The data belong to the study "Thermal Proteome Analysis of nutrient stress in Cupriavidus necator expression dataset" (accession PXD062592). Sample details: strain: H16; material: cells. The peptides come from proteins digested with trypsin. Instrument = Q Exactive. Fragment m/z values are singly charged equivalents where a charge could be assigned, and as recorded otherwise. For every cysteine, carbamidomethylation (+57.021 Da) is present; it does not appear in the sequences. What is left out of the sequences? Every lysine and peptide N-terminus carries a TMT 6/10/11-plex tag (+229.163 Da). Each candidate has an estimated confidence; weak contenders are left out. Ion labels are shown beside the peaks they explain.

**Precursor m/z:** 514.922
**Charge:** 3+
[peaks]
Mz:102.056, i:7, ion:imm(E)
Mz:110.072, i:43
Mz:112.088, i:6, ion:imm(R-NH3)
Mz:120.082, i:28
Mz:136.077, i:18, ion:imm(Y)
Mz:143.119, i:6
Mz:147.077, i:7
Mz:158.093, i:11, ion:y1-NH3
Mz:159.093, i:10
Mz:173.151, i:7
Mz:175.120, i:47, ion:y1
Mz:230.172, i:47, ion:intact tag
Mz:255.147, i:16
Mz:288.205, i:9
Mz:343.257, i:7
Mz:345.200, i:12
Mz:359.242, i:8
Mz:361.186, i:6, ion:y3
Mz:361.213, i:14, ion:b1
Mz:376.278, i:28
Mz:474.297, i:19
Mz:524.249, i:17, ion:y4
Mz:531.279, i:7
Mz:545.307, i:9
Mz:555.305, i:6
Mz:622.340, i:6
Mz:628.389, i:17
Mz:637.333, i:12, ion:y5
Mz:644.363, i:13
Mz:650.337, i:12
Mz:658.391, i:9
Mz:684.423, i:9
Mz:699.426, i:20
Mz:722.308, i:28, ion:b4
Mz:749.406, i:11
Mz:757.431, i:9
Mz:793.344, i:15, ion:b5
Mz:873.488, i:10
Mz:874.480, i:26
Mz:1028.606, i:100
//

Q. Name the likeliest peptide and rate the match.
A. MMDDALLYGER - 99%

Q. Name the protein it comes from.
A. ABC-type transporter, periplasmic component: PAAT family (H16_A0472, Q0KEE9), residues 200 to 210.

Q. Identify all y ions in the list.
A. y1, y3, y4 and y5.